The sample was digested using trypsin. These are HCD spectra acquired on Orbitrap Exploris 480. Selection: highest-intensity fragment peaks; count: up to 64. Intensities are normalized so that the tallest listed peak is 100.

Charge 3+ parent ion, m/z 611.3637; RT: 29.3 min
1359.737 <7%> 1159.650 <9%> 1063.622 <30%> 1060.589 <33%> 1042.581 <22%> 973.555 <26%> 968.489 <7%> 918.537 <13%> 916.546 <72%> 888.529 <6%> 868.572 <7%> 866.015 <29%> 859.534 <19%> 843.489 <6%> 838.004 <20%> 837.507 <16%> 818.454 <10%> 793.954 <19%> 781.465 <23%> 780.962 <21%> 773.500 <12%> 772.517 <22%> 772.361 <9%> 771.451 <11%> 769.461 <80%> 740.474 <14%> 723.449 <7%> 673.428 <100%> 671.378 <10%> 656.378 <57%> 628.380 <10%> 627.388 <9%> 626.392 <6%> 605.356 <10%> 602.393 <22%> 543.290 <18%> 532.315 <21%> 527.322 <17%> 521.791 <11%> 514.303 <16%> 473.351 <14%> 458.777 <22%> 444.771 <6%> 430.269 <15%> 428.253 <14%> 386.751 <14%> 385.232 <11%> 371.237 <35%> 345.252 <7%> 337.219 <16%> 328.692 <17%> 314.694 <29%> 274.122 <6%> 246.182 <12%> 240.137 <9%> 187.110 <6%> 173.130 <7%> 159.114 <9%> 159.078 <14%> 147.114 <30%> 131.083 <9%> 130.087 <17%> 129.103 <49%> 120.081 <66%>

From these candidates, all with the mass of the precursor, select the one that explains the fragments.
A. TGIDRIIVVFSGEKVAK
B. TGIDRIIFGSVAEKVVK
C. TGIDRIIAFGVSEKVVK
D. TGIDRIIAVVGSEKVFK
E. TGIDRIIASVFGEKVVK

The answer is TGIDRIIFGSVAEKVVK, option B. In terms of matched b and y ions, the counts are 15 for A, 31 for B, 21 for C, 14 for D and 21 for E.

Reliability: 99%
Assigned peaks:
immonium F: 120.081
y1-H2O: 129.103
y1-NH3: 130.087
a2: 131.083
y1: 147.114
b2: 159.078
internal SV-CO: 159.114
y3++: 173.130
internal SV: 187.110
y2: 246.182
b6++: 328.692
y6++: 337.219
y3: 345.252
b7++: 385.232
y7++: 386.751
internal VAEK: 428.253
y8++: 430.269
y9++: 458.777
y4: 473.351
b10-H2O++: 521.791
y10++: 532.315
b5: 543.290
y5: 602.393
parent-H2O+++: 605.356
a6: 628.380
b6: 656.378
y6: 673.428
y13++: 723.449
b7: 769.461
y14++: 780.962
y14++ M+1: 781.465
b15++: 793.954
y15++: 837.507
y15++ M+1: 838.004
b16++: 843.489
y8: 859.534
y16++: 866.015
y9: 916.546
b9: 973.555
b10-H2O: 1042.581
b10: 1060.589
y10: 1063.622
b11: 1159.650
b13: 1359.737